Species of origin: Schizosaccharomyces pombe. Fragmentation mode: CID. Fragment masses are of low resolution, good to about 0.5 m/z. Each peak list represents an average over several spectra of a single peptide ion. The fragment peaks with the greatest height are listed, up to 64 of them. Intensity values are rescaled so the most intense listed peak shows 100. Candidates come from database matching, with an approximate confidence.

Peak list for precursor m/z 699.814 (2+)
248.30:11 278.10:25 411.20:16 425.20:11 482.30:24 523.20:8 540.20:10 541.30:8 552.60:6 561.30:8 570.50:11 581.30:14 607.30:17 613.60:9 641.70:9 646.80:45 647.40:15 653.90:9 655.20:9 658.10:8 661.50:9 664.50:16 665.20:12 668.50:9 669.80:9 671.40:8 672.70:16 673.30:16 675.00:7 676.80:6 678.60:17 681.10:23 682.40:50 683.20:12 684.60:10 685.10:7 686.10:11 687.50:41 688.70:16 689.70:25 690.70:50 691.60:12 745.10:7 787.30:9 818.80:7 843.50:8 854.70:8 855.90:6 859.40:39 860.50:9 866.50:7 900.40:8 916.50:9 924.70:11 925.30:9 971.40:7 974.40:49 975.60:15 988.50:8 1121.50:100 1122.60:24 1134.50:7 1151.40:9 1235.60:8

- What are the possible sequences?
  YNFDYDVAYTK
Assignment confidence: 99%
Lower-ranked matches: -

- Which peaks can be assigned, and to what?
  278.10,b2
411.20,y3
425.20,b3
482.30,y4
523.20,b4-NH3
540.20,b4
561.30,y9^2
581.30,y5
685.10,b5-H2O
690.70,prec-H2O^2
859.40,y7
860.50,y7 iso1
900.40,b7-NH3
971.40,b8-NH3
974.40,y8
975.60,y8 iso1
988.50,b8
1121.50,y9
1122.60,y9 iso1
1134.50,b9-NH3
1151.40,b9